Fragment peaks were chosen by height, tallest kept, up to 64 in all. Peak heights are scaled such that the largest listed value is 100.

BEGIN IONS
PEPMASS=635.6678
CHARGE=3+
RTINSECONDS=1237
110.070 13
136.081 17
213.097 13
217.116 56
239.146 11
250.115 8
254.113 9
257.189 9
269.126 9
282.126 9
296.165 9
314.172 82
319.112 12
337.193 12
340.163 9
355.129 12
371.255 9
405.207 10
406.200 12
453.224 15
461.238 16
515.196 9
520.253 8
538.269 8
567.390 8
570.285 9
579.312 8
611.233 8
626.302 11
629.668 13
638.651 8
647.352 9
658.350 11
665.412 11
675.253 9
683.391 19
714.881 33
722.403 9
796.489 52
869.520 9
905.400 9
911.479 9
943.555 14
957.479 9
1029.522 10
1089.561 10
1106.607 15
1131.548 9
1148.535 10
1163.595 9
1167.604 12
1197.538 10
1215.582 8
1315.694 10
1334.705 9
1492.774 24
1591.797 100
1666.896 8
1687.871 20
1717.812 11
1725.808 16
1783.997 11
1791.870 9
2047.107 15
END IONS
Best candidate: VPRKSDLFQEDLYPPT
Match confidence: probable
Other contenders: -
Mods: none | Chemical formula: C87H133N21O27 | Mass error: +7.1 ppm | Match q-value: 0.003
Peak labels:
y2 217.116
y3-H2O 296.165
y3 314.172
prec-H2O^3 629.668
b11^2 658.350
b6 683.391
b12^2 714.881
b7 796.489
b8 943.555
b11 1315.694
b13 1591.797

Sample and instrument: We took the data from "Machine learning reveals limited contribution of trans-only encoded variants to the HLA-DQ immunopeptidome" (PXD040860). Sample: Homo sapiens. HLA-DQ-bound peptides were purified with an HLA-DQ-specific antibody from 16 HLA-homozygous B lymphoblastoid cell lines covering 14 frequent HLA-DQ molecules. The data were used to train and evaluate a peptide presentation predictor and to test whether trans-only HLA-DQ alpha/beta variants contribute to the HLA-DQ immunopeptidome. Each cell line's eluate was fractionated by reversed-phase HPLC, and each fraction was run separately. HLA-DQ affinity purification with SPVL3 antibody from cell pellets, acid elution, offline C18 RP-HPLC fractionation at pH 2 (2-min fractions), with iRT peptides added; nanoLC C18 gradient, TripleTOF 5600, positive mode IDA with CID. The sample: run type: fraction series; strain: IHW09023; material: HLA-homozygous B lymphoblastoid cells; medium: RPMI with 15% fetal bovine serum and sodium pyruvate; extract: HLA-DQ-bound peptides (SPVL3 antibody affinity eluate); fraction: RP-HPLC fraction 22. The analysis was done without digesting the sample with a protease. Instrument: TripleTOF 5600.